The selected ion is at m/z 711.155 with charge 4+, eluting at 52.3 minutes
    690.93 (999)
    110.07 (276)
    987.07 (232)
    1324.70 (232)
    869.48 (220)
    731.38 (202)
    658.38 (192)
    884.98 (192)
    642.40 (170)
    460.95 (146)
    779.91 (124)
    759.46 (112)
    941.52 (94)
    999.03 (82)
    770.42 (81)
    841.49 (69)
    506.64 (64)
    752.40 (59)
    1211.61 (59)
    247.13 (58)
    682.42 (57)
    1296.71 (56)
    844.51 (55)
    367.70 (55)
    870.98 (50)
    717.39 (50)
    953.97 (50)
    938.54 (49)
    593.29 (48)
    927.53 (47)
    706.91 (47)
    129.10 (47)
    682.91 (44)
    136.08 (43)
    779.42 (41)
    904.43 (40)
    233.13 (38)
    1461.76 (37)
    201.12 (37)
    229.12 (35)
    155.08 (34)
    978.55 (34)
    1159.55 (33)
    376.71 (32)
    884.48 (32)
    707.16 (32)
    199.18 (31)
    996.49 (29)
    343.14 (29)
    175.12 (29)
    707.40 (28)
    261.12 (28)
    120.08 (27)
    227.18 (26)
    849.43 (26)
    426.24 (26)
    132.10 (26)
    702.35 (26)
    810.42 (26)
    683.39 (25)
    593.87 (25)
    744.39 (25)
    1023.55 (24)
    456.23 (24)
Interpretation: RLGSPATSVPGMGLHPPGPPLARPILPR
Estimated confidence: strong
Not ruled out: none found
Modifications: none | Theoretical neutral mass: 2840.5960 Da | Matched intensity: 74% | Bond coverage: 11 of 27 | Taxon: Mus musculus | Order taken from the database: R1-S8, G18-P27
Peaks accounted for:
690.93,y13++
110.07,H immonium
987.07,y19++
1324.70,b14
869.48,b9
731.38,b15++
658.38,y19+++
642.40,y12++
460.95,y13+++
779.91,b16++
759.46,y14++
770.42,b8
841.49,a9
506.64,y14+++
752.40,b8-H2O
1211.61,b13
1296.71,a14
844.51,y16++
938.54,y18++
593.29,int. PGMGLH
706.91,p-NH3++++
1461.76,b15
155.08,int. PG
978.55,y19-NH3++
376.71,b8-H2O++
707.16,p-NH3++++ 13C
199.18,int. IL-CO
343.14,int. PGMG
175.12,y1
227.18,int. IL
426.24,b9-H2O++
593.87,y11++
1023.55,b11
456.23,int. PGMGL

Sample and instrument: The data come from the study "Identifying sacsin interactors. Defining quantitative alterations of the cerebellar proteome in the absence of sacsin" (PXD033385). The study covers Homo sapiens and Mus musculus. Sample details: strain: C57BL/6; material: cerebellum; genotype: wild type; extract: whole tissue lysate (8 M urea); method: Orbitrap Exploris 480. The protease used was trypsin. Fragment ions were generated by HCD.